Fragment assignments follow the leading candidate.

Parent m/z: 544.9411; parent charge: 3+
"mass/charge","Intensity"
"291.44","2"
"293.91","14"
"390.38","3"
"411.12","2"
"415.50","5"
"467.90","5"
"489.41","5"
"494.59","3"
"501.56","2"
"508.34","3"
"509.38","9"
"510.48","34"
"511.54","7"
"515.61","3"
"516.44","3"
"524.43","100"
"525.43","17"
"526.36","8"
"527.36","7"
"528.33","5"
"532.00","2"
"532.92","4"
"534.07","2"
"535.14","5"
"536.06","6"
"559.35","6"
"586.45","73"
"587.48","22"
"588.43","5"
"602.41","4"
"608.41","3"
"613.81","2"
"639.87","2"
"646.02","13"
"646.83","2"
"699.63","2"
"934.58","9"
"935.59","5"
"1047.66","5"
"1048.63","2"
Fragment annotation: 291.44 -> y3 +SGK, 390.38 -> y4 +V, 489.41 -> y5 +V, 586.45 -> y6 +P, 293.91 -> y6++, 699.63 -> y7 +I, 494.59 -> y9++ +C[+71.0371]N, 559.35 -> b5, 934.58 -> b8 +SC[+71.0371]N, 467.90 -> b8++, 1047.66 -> b9 +I, 524.43 -> b9++, 935.59 -> b8 M+1, 1048.63 -> b9 M+1
Proposed peptide: TPC[+57.0215]TVSC[+71.0371]NIPVVSGK
Match confidence: 0.75
Close rivals: none of these (0.25)
Precursor neutral mass: 1631.801 Da

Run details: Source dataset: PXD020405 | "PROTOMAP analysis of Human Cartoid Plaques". Taxon: Homo sapiens. Conditions of this sample: material: carotid atherosclerotic plaque tissue; clinical group: carotid atherosclerosis; method: SDS-PAGE in-gel tryptic digest, label-free LC-MS/MS; fraction: gel band 10. The digesting enzyme was trypsin. Precursor fragmentation: CID. Low-resolution MS/MS; allow 0.5 m/z on fragment masses.